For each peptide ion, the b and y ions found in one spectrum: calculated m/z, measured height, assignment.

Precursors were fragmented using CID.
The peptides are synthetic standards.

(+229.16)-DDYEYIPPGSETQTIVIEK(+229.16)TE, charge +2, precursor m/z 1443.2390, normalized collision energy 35
<pre>
mz 460.224 abund 8 "b2"
mz 606.366 abund 2 "y3"
mz 623.287 abund 5 "b3"
mz 735.409 abund 3 "y4"
mz 752.330 abund 26 "b4"
mz 848.493 abund 3 "y5"
mz 915.393 abund 59 "b5"
mz 929.504 abund 5 "y15^2"
mz 947.561 abund 5 "y6"
mz 1028.477 abund 78 "b6"
mz 1060.645 abund 1 "y7"
mz 1125.530 abund 3 "b7"
mz 1161.693 abund 3 "y8"
mz 1271.144 abund 3 "y20^2"
mz 1319.189 abund 2 "b19^2"
mz 1369.713 abund 2 "b20^2"
mz 1390.799 abund 3 "y10"
mz 1519.842 abund 2 "y11"
mz 1606.874 abund 1 "y12"
mz 1663.895 abund 16 "y13"
mz 1760.948 abund 5 "y14"
mz 1858.001 abund 100 "y15"
mz 1938.917 abund 1 "b15"
mz 1971.085 abund 4 "y16"
</pre>

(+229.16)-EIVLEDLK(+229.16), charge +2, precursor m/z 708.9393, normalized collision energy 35
<pre>
mz 359.213 abund 25 "b1"
mz 376.276 abund 14 "y1"
mz 472.297 abund 29 "b2"
mz 473.295 abund 2 "y6^2"
mz 489.360 abund 96 "y2"
mz 571.365 abund 33 "b3"
mz 604.387 abund 17 "y3"
mz 684.449 abund 21 "b4"
mz 733.429 abund 19 "y4"
mz 813.492 abund 20 "b5"
mz 846.513 abund 32 "y5"
mz 928.519 abund 100 "b6"
mz 945.582 abund 32 "y6"
mz 1041.603 abund 9 "b7"
mz 1058.666 abund 22 "y7"
</pre>

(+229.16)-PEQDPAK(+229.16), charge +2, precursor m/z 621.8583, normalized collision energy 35
<pre>
mz 327.223 abund 1 "b1"
mz 376.276 abund 16 "y1"
mz 447.313 abund 2 "y2"
mz 456.266 abund 8 "b2"
mz 458.750 abund 3 "y6^2"
mz 544.366 abund 100 "y3"
mz 584.324 abund 9 "b3"
mz 659.393 abund 3 "y4"
mz 699.351 abund 99 "b4"
mz 787.451 abund 6 "y5"
mz 867.441 abund 2 "b6"
mz 916.494 abund 1 "y6"
</pre>

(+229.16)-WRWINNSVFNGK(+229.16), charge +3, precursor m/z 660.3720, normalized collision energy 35
<pre>
mz 376.276 abund 43 "y1"
mz 433.297 abund 43 "y2"
mz 493.282 abund 14 "b5^2"
mz 497.780 abund 21 "y7^2"
mz 547.340 abund 57 "y3"
mz 550.304 abund 21 "b6^2"
mz 572.351 abund 14 "b2"
mz 593.820 abund 93 "b7^2"
mz 611.343 abund 14 "y9^2"
mz 643.354 abund 100 "b8^2"
mz 694.409 abund 86 "y4"
mz 716.888 abund 36 "b9^2"
mz 773.909 abund 36 "b10^2"
mz 782.433 abund 7 "y11^2"
mz 793.477 abund 14 "y5"
mz 802.420 abund 14 "b11^2"
mz 880.509 abund 7 "y6"
</pre>

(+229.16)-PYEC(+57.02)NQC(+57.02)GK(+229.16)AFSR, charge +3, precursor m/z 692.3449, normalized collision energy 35
<pre>
mz 409.219 abund 8 "y3"
mz 447.772 abund 16 "y6^2"
mz 480.257 abund 16 "y4"
mz 490.286 abund 32 "b2"
mz 527.787 abund 16 "y7^2"
mz 591.816 abund 28 "y8^2"
mz 619.329 abund 68 "b3"
mz 648.838 abund 12 "y9^2"
mz 728.853 abund 100 "y10^2"
mz 779.360 abund 20 "b4"
mz 793.374 abund 32 "y11^2"
mz 798.389 abund 48 "b9^2"
mz 833.908 abund 48 "b10^2"
mz 837.514 abund 4 "y5"
mz 874.906 abund 40 "y12^2"
mz 893.402 abund 36 "b5"
mz 894.536 abund 28 "y6"
mz 907.442 abund 40 "b11^2"
mz 950.958 abund 100 "b12^2"
mz 1021.461 abund 12 "b6"
mz 1054.567 abund 12 "y7"
mz 1181.492 abund 4 "b7"
mz 1182.625 abund 4 "y8"
</pre>

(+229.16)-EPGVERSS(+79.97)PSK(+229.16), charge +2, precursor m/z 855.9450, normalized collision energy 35
<pre>
mz 359.213 abund 32 "b1"
mz 376.276 abund 19 "y1"
mz 456.266 abund 1 "b2"
mz 463.308 abund 6 "y2"
mz 492.769 abund 1 "b7^2"
mz 513.287 abund 4 "b3"
mz 550.271 abund 2 "y7^2"
mz 560.361 abund 100 "y3"
mz 599.805 abund 3 "y8^2"
mz 612.355 abund 5 "b4"
mz 624.795 abund 5 "b9^2"
mz 628.316 abund 79 "y9^2"
mz 668.311 abund 10 "b10^2"
mz 676.842 abund 36 "y10^2"
mz 727.359 abund 5 "y4"
mz 741.398 abund 29 "b5"
mz 814.391 abund 12 "y5"
mz 897.499 abund 4 "b6"
mz 970.492 abund 7 "y6"
mz 984.531 abund 7 "b7"
mz 1151.530 abund 3 "b8"
mz 1198.603 abund 20 "y8"
mz 1255.625 abund 9 "y9"
mz 1335.614 abund 2 "b10"
mz 1352.677 abund 23 "y10"
</pre>

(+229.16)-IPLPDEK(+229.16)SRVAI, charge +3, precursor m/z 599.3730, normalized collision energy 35
<pre>
mz 229.658 abund 1 "y4^2"
mz 343.254 abund 28 "b1"
mz 451.803 abund 12 "y6^2"
mz 516.324 abund 100 "y7^2"
mz 545.341 abund 1 "y5"
mz 553.391 abund 8 "b3"
mz 573.838 abund 1 "y8^2"
mz 622.364 abund 11 "y9^2"
mz 626.389 abund 5 "b7^2"
mz 669.905 abund 3 "b8^2"
mz 678.906 abund 2 "y10^2"
mz 727.432 abund 77 "y11^2"
mz 765.471 abund 27 "b5"
mz 894.513 abund 3 "b6"
mz 1243.721 abund 2 "y9"
</pre>

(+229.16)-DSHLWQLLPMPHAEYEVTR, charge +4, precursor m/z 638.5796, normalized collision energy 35
<pre>
mz 188.121 abund 1 "y3^2"
mz 276.167 abund 1 "y2"
mz 285.148 abund 8 "b3^2"
mz 341.690 abund 14 "b4^2"
mz 345.197 abund 6 "b1"
mz 375.235 abund 3 "y3"
mz 398.695 abund 2 "y6^2"
mz 411.529 abund 1 "y10^3"
mz 432.229 abund 4 "b2"
mz 434.729 abund 30 "b5^2"
mz 443.880 abund 8 "y11^3"
mz 481.575 abund 3 "y12^3"
mz 498.759 abund 100 "b6^2"
mz 502.743 abund 7 "y8^2"
mz 504.278 abund 17 "y4"
mz 519.269 abund 6 "y13^3"
mz 551.270 abund 63 "y9^2"
mz 555.301 abund 87 "b7^2"
mz 561.956 abund 27 "y14^3"
mz 569.288 abund 36 "b3"
mz 585.978 abund 14 "b13^3"
mz 611.843 abund 52 "b8^2"
mz 616.790 abund 13 "y10^2"
mz 628.992 abund 20 "b14^3"
mz 660.369 abund 9 "b9^2"
mz 661.677 abund 11 "y16^3"
mz 665.316 abund 93 "y11^2"
mz 667.341 abund 14 "y5"
mz 682.372 abund 45 "b4"
mz 683.347 abund 15 "b15^3"
mz 707.363 abund 3 "y17^3"
mz 721.858 abund 44 "y12^2"
mz 725.889 abund 15 "b10^2"
mz 736.374 abund 9 "y18^3"
mz 759.384 abund 6 "b17^3"
mz 774.416 abund 7 "b11^2"
mz 778.401 abund 45 "y13^2"
mz 793.066 abund 4 "b18^3"
mz 796.384 abund 13 "y6"
mz 842.945 abund 29 "b12^2"
mz 867.421 abund 24 "y7"
mz 868.451 abund 16 "b5"
mz 878.464 abund 8 "b13^2"
mz 935.469 abund 19 "y15^2"
mz 942.985 abund 1 "b14^2"
mz 992.011 abund 2 "y16^2"
mz 1004.480 abund 6 "y8"
mz 1060.541 abund 2 "y17^2"
mz 1101.532 abund 16 "y9"
mz 1104.057 abund 1 "y18^2"
mz 1232.573 abund 2 "y10"
mz 1329.626 abund 9 "y11"
</pre>

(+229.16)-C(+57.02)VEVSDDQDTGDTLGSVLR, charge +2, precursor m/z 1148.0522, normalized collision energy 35
<pre>
mz 387.271 abund 1 "y3"
mz 390.201 abund 15 "b1"
mz 474.303 abund 4 "y4"
mz 489.269 abund 16 "b2"
mz 531.325 abund 5 "y5"
mz 618.312 abund 45 "b3"
mz 644.409 abund 7 "y6"
mz 717.380 abund 27 "b4"
mz 745.457 abund 74 "y7"
mz 746.350 abund 26 "y14^2"
mz 789.866 abund 7 "y15^2"
mz 804.412 abund 18 "b5"
mz 839.400 abund 4 "y16^2"
mz 860.484 abund 7 "y8"
mz 903.921 abund 4 "y17^2"
mz 917.505 abund 10 "y9"
mz 919.439 abund 67 "b6"
mz 953.455 abund 3 "y18^2"
mz 1018.553 abund 100 "y10"
mz 1034.466 abund 89 "b7"
mz 1133.580 abund 7 "y11"
mz 1162.525 abund 4 "b8"
mz 1261.638 abund 49 "y12"
mz 1277.552 abund 67 "b9"
mz 1376.665 abund 48 "y13"
mz 1378.599 abund 5 "b10"
mz 1435.621 abund 1 "b11"
mz 1491.692 abund 12 "y14"
mz 1550.648 abund 47 "b12"
mz 1578.724 abund 30 "y15"
mz 1651.695 abund 3 "b13"
mz 1677.793 abund 15 "y16"
mz 1764.780 abund 4 "b14"
mz 1806.835 abund 8 "y17"
mz 1905.904 abund 7 "y18"
</pre>

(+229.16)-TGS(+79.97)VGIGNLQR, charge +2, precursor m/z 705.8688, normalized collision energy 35
<pre>
mz 303.178 abund 8 "y2"
mz 331.218 abund 11 "b1"
mz 388.239 abund 9 "b2"
mz 416.262 abund 7 "y3"
mz 428.754 abund 2 "y8^2"
mz 512.253 abund 5 "y9^2"
mz 530.305 abund 9 "y4"
mz 555.238 abund 10 "b3"
mz 587.326 abund 56 "y5"
mz 654.306 abund 5 "b4"
mz 700.410 abund 7 "y6"
mz 711.328 abund 4 "b5"
mz 757.432 abund 53 "y7"
mz 824.412 abund 34 "b6"
mz 856.500 abund 100 "y8"
mz 881.433 abund 6 "b7"
mz 995.476 abund 10 "b8"
mz 1023.498 abund 5 "y9"
mz 1080.520 abund 4 "y10"
mz 1108.560 abund 8 "b9"
mz 1236.619 abund 21 "b10"
</pre>

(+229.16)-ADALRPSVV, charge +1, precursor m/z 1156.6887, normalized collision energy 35
<pre>
mz 401.239 abund 2 "y4"
mz 416.234 abund 10 "b2"
mz 487.271 abund 8 "b3"
mz 557.341 abund 2 "y5"
mz 600.355 abund 10 "b4"
mz 670.425 abund 2 "y6"
mz 741.462 abund 100 "y7"
mz 756.457 abund 25 "b5"
mz 856.489 abund 7 "y8"
mz 940.541 abund 4 "b7"
mz 1039.610 abund 19 "b8"
</pre>